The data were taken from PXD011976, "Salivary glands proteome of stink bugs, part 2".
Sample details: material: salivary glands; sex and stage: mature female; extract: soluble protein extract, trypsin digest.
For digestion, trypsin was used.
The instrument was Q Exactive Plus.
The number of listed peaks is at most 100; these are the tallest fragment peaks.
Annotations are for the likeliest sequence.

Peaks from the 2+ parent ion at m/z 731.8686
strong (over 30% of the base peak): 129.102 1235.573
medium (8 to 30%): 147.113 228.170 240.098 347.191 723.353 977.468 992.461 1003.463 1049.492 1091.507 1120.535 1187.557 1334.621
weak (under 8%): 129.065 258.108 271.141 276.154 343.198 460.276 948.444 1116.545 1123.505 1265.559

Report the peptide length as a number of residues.
Peptide length = 13 residues.

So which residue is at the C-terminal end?
Residue: lysine (K).

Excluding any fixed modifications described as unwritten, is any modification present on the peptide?
No reportable modification.

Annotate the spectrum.
147.113,y1 +K
276.154,y2 +E
347.191,y3 +A
460.276,y4 +L
948.444,y8
1049.492,y9 +T
1120.535,y10 +A
1235.573,y11 +D
1334.621,y12 +V
228.170,b2 +KV
343.198,b3 +D
1003.463,b9
1116.545,b10 +L
1187.557,b11 +A
129.102,y1-H2O
723.353,p-NH3++

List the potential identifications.
#1 KVDATEETELAEK, 99%

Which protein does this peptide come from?
Protein disulfide-isomerase (NEZAVI_LOCUS9495, A0A9P0HDX3), residues 80 to 92.

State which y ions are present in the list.
y1, y2, y3, y4, y8, y9, y10, y11 and y12.

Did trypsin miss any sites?
1 found, after K1.

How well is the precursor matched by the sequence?
Calc. m/z 731.8672, error +1.9 ppm.